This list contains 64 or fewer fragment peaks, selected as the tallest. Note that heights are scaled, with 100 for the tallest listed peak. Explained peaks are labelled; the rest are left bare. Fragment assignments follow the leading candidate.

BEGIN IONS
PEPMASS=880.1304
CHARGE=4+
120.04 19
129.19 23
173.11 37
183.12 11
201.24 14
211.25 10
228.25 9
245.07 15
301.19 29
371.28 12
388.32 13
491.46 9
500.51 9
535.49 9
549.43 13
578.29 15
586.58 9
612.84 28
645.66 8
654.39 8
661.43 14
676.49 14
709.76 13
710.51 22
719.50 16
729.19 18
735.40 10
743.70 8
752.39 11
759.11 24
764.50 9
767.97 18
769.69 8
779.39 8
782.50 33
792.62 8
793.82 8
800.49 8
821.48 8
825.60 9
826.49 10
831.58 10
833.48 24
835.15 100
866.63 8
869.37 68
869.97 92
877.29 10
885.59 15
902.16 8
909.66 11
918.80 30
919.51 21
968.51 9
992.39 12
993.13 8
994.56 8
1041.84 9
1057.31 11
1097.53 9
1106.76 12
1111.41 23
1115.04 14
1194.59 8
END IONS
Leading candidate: unassigned
Measured neutral mass: 3516.492 Da

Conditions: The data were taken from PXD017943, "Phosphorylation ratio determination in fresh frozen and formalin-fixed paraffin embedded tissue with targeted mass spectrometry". Derived from Homo sapiens. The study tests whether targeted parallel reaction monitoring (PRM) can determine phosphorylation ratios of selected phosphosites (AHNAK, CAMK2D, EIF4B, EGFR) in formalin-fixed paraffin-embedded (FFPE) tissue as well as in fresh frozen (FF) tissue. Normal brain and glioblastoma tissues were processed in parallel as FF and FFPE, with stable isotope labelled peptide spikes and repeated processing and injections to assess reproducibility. Experimental condition: material: fresh frozen brain tissue; clinical group: glioblastoma multiforme. Mass spectrometer: Orbitrap Fusion Lumos. Low-resolution MS/MS; allow 0.5 m/z on fragment masses.